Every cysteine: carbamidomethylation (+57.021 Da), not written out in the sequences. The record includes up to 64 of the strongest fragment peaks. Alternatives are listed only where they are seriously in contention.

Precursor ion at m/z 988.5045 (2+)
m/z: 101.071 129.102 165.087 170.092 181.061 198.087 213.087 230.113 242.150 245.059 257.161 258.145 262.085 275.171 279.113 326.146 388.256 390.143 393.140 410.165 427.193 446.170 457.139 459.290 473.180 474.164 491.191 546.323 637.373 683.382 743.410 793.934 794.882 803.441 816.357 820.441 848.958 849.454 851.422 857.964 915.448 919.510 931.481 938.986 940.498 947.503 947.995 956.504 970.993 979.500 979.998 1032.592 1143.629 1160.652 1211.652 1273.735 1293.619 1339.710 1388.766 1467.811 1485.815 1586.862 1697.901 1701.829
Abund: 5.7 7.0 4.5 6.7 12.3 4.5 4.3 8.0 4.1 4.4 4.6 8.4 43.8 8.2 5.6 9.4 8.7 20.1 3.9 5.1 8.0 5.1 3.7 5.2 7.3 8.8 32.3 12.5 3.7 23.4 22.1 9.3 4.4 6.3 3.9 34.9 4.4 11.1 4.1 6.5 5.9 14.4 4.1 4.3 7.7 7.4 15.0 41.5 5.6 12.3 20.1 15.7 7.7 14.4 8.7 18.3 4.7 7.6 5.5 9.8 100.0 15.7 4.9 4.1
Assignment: NM(ox)QTPDIQLVHHSAIQK
Match confidence: secure, 99%
Matched intensity: 85%; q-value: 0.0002; From protein: Epsilon-sarcoglycan (SGCE, O43556)
Fragment ions:
- 101.071: imm. Q
- 129.102: y1-H2O
- 198.087: b2-CH4SO
- 213.087: internal PD
- 230.113: internal QT
- 242.150: internal IQ
- 245.059: b2-NH3
- 257.161: y2-H2O
- 258.145: y2-NH3
- 262.085: b2
- 275.171: y2
- 326.146: b3-CH4SO
- 388.256: y3
- 390.143: b3
- 427.193: b4-CH4SO
- 459.290: y4
- 473.180: b4-H2O
- 474.164: b4-NH3
- 491.191: b4
- 546.323: y5
- 637.373: y11^2
- 683.382: y6
- 743.410: y13^2
- 793.934: y14^2
- 794.882: b14^2
- 816.357: b7
- 820.441: y7
- 848.958: y15-H2O^2
- 849.454: y15-NH3^2
- 851.422: b15^2
- 857.964: y15^2
- 915.448: b16^2
- 919.510: y8
- 931.481: y16^2
- 956.504: prec-CH4SO^2
- 979.500: prec-H2O^2
- 979.998: prec-NH3^2
- 1032.592: y9
- 1143.629: y10-NH3
- 1160.652: y10
- 1273.735: y11
- 1293.619: b11
- 1388.766: y12
- 1467.811: y13-H2O
- 1485.815: y13
- 1586.862: y14
- 1697.901: y15-NH3
- 1701.829: b15

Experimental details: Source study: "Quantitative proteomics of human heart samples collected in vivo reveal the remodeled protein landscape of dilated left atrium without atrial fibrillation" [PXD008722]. Species of origin: Homo sapiens. Experimental condition: material: right atrium biopsy; clinical group: mitral valve regurgitation; fraction: 7. Proteolytic enzyme: trypsin. MS/MS on Q Exactive, fragmentation by HCD.